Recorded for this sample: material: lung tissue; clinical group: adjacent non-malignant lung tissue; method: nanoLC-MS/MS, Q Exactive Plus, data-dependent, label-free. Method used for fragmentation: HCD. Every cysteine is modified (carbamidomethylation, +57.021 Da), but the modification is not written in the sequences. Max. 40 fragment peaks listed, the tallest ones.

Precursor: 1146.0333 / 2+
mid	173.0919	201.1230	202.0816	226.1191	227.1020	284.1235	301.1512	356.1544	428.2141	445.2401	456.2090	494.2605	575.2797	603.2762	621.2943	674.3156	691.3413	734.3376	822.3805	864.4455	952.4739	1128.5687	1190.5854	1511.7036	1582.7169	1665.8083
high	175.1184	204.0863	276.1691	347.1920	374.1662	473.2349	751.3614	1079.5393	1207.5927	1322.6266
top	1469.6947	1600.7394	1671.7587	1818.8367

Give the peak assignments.
b_2+ = 173.0919; SN internal = 202.0816; FK internal = 276.1691; SNV internal = 301.1512; y_3+ = 347.1920; b_4-H2O+ = 356.1544; b_4+ = 374.1662; a_5+ = 445.2401; b_5-NH3+ = 456.2090; b_5+ = 473.2349; y_4+ = 494.2605; b_6-NH3+ = 603.2762; b_7-NH3+ = 674.3156; b_7+ = 691.3413; y_6-NH3+ = 734.3376; y_6+ = 751.3614; b_8+ = 822.3805; y_7+ = 864.4455; y_9+ = 1079.5393; y_10+ = 1207.5927; y_11+ = 1322.6266; y_12+ = 1469.6947; y_13-H2O+ = 1582.7169; y_13+ = 1600.7394; y_14+ = 1671.7587; y_15+ = 1818.8367

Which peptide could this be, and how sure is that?
ATSNVFAMFDQSQIQEFKEA
Match probability: 99%

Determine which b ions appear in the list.
b2, b4, b5, b7 and b8.

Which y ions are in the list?
y3, y4, y6, y7, y9, y10, y11, y12, y13, y14 and y15.

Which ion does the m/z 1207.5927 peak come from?
For m/z 1207.5927, the assignment is y_10+: the last 10 residues (QSQIQEFKEA), charge 1+.

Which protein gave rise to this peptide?
Myosin regulatory light polypeptide 9 (MYL9, P24844), residues 18 to 37 (other genes whose proteins hold it: 2).